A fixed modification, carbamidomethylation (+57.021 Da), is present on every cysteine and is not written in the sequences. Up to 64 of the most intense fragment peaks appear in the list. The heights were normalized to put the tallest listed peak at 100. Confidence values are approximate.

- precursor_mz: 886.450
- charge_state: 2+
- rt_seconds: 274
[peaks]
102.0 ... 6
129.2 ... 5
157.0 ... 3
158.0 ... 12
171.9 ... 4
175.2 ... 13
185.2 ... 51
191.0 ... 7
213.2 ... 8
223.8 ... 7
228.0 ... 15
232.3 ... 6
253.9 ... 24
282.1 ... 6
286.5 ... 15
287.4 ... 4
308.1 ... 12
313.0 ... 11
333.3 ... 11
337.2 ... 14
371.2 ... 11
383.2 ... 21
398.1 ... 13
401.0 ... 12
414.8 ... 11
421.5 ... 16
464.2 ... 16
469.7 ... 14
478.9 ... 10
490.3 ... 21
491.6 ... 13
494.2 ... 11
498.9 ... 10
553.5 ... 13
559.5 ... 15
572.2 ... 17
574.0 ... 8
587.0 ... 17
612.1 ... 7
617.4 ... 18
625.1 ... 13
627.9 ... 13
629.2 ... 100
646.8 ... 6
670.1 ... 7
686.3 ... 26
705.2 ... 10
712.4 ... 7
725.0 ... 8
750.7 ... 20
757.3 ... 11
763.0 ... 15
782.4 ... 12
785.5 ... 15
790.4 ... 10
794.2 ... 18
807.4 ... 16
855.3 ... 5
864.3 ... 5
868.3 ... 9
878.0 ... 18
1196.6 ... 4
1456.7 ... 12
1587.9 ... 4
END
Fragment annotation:
* 175.2 = y1 +R
* 232.3 = y2 +G
* 333.3 = y3 +T
* 572.2 = y6 +PAA
* 629.2 = y7 +G
* 757.3 = y8 +K
* 686.3 = y14²⁺
* 750.7 = y15²⁺ +E
* 1587.9 = y16 +S
* 794.2 = y16²⁺
* 185.2 = b2 +AL
* 401.0 = b4 +SE
* 587.0 = b6 +VS
* 158.0 = y1-NH3
* 612.1 = y7-NH3
* 868.3 = y9-NH3
* 627.9 = y13-H2O²⁺
* 785.5 = y16-H2O²⁺
* 253.9 = b3-H2O
* 383.2 = b4-H2O
Ranked matches:
1. ALSEVSGENQKGPAATGR - 99%
Mods: none
Formula: C72H122N24O28
Monoisotopic mass: 1770.8860 Da
Bond coverage: 10 of 17
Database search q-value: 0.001
Order taken from the database: A1-L2, V5-S6, G7-Q10, P13-A15

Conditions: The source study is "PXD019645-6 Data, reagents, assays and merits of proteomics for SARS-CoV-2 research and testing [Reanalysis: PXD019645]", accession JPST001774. Proteins were proteolysed with trypsin. Instrument | Orbitrap Fusion Lumos. Fragment masses are of low resolution, good to about 0.5 m/z.